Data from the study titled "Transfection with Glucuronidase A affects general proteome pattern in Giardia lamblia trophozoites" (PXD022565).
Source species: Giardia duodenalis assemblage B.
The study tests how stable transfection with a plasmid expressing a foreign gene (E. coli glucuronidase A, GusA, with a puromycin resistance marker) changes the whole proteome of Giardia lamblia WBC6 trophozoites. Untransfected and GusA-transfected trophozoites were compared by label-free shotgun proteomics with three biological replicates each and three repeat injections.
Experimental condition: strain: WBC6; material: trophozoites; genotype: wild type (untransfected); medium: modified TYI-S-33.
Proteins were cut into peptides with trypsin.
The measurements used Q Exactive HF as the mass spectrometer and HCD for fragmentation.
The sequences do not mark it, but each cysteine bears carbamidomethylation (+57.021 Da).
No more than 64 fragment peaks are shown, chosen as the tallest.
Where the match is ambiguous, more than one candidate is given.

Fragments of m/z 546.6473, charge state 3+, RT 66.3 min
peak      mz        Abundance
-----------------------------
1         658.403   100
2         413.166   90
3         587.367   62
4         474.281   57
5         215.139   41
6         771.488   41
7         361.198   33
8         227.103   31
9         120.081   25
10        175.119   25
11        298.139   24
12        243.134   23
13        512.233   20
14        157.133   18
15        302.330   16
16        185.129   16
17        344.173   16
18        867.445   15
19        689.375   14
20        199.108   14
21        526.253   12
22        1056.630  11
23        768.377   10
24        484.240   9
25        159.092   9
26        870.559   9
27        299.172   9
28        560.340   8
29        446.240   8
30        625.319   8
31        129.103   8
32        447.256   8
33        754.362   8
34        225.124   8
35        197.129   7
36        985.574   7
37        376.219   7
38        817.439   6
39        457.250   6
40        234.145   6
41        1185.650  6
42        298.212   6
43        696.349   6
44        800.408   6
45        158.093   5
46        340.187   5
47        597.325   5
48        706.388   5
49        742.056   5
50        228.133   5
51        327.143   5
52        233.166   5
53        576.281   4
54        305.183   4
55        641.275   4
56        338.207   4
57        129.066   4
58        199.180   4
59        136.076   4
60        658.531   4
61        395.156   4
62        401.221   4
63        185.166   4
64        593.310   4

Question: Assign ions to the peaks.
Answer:
658.403 y5
413.166 int. PEAD
587.367 y4
474.281 y3
215.139 a2
771.488 y6
361.198 y2
227.103 int. PE
175.119 y1
298.139 int. PEA
243.134 b2
512.233 int. PEADV
157.133 int. LA-CO
185.129 int. LA
344.173 y2-NH3
867.445 b8
199.108 int. PE-CO
768.377 b7
159.092 imm. W
870.559 y7
625.319 int. PEADVL
225.124 b2-H2O
985.574 y8
298.212 int. LAL
158.093 y1-NH3
340.187 int. LPE
338.207 b3-H2O

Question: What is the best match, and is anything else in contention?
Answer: EILPEADVLALLWR
Conf.: very high
Probably mixed in: INALFFIQELAAASK [z=3] - b2 228.133, y2 234.145, b3 299.172, y3 305.183, y4 376.219, y5 447.256, y6 560.340, b6 706.388, y8 817.439